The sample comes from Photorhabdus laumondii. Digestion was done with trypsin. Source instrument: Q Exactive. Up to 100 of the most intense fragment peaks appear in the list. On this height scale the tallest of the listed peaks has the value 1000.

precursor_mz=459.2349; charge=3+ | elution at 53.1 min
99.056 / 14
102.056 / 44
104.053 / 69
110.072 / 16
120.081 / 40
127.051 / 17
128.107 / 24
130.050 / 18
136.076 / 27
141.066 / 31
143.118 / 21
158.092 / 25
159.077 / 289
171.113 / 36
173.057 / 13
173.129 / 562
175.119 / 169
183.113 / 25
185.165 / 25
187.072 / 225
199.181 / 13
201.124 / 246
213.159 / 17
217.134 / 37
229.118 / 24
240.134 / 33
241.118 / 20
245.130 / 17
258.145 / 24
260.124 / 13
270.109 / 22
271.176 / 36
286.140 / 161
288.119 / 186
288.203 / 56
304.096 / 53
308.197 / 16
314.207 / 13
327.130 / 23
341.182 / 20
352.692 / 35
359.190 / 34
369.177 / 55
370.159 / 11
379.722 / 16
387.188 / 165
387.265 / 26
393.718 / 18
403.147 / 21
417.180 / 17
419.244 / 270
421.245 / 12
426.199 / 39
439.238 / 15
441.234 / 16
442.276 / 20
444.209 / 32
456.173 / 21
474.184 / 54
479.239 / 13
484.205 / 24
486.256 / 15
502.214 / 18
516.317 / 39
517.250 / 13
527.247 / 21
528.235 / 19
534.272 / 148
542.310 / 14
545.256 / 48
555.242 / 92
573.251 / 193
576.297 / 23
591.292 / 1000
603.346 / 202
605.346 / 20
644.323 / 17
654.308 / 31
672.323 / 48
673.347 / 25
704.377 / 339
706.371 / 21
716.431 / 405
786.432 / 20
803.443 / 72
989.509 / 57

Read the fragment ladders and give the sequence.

With a charge of 3+, the precursor at m/z 459.2349 amounts to 1374.683 Da as a neutral molecule.

y-ion ladder, read starting at the C-terminus, from H2O plus a proton (19.018):
y1 175.119: +156.101 = R
y2 288.203: +113.084 = L/I
y3 419.244: +131.041 = M
y4 534.272: +115.028 = D
y5 591.292: +57.020 = G
y6 704.377: +113.085 = L/I
y7 803.443: +99.066 = V
y(n) 989.509: +186.066 = a gap that fits W, or A + D, or E + G (order open)
The last y ion falls 386.18 short of MH+, which corresponds to a gap (residues unknown)

b series read N-terminus first; origin at a proton (1.007):
b(n) 187.072: +186.065 = a gap that fits W, or A + D, or E + G (order open)
b(n) 286.140: +99.068 = V
b(n) 387.188: +101.048 = T
b(n) 444.209: +57.021 = G
b(n) 573.251: +129.042 = E
b(n) 672.323: +99.072 = V

Putting the steps together: <gap 186.065>VTGEVLGDMLR. This is not a full sequence. Read L as L or I.

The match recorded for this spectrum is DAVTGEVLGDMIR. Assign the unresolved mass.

Gap 186.065 -> DA (186.064)
Its calculated mass is 1374.681 Da, and the precursor gives 1374.683.

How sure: 99%
Labelled peaks: 175.119 is y1, 288.203 is y2, 419.244 is y3, 534.272 is y4, 591.292 is y5, 704.377 is y6, 352.692 is y6++, 803.443 is y7, 989.509 is y9, 187.072 is b2, 286.140 is b3, 387.188 is b4, 444.209 is b5, 573.251 is b6, 672.323 is b7, 158.092 is y1-NH3, 271.176 is y2-NH3, 517.250 is y4-NH3, 486.256 is y9-H2O++, 369.177 is b4-H2O, 426.199 is b5-H2O, 555.242 is b6-H2O, 654.308 is b7-H2O, 159.077 is a2, 258.145 is a3, 359.190 is a4, 545.256 is a6, 644.323 is a7, 143.118 is int AV-CO, 171.113 is int AV, 173.057 is int GD, 185.165 is int VL-CO, 213.159 is int VL, 217.134 is int MI-CO, 229.118 is int EV, 245.130 is int MI, 270.109 is int TGE-H2O, 288.119 is int TGE, 304.096 is int GDM, 417.180 is int LGDM, 102.056 is E immonium, 104.053 is M immonium
Likely interfering peptide: SILSELVR/2 at m/z 458.78, with 201.124 is b2, 314.207 is b3, 516.317 is y4, 603.346 is y5, 716.431 is y6